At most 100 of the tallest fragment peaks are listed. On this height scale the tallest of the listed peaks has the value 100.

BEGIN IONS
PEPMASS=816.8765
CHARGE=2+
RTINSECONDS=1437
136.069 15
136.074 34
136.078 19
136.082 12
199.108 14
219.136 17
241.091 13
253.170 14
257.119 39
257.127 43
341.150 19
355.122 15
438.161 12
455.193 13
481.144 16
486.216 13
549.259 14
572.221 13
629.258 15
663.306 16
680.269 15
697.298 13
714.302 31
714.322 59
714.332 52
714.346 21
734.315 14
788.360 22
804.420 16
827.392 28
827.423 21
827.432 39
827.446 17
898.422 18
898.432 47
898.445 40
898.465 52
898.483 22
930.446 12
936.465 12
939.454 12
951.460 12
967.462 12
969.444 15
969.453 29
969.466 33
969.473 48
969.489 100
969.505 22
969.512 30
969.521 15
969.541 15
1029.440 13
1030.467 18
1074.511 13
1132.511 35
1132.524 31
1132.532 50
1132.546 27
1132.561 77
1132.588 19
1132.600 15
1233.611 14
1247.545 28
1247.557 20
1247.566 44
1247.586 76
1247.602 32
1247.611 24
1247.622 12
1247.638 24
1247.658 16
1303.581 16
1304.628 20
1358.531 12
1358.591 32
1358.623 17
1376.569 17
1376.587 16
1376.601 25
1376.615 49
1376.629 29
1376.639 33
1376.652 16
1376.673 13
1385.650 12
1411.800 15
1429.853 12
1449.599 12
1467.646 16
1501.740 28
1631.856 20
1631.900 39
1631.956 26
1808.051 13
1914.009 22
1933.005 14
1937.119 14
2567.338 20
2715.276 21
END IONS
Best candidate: AGQEDYAAIRDNYF
Est. probability: 99%
Elemental formula: C72H101N19O25 | Matched intensity: 19% | Backbone bonds with an ion: 8 of 13 | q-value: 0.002 | Observed mass: 1631.738 Da | Residues the ladder does not order: A1-Q3, R10-Y13
Fragment annotation:
y5: 714.322
y11: 1376.615
y8: 969.473
y10: 1247.566
b3: 257.127
y7: 898.445
imm(Y): 136.074
y11-H2O: 1358.591
y6: 827.392
y9: 1132.546
b13: 1467.646
b13++: 734.315
y5-NH3: 697.298
y8-H2O: 951.460

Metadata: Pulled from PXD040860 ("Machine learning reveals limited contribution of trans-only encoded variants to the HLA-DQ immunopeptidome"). Taxon: Homo sapiens. Conditions of this sample: run type: fraction series; strain: IHW09063; material: HLA-homozygous B lymphoblastoid cells; medium: RPMI with 15% fetal bovine serum and sodium pyruvate; extract: HLA-DQ-bound peptides (SPVL3 antibody affinity eluate); fraction: RP-HPLC fraction 22. The analysis was done without digesting the sample with a protease. Instrument for these spectra: TripleTOF 5600.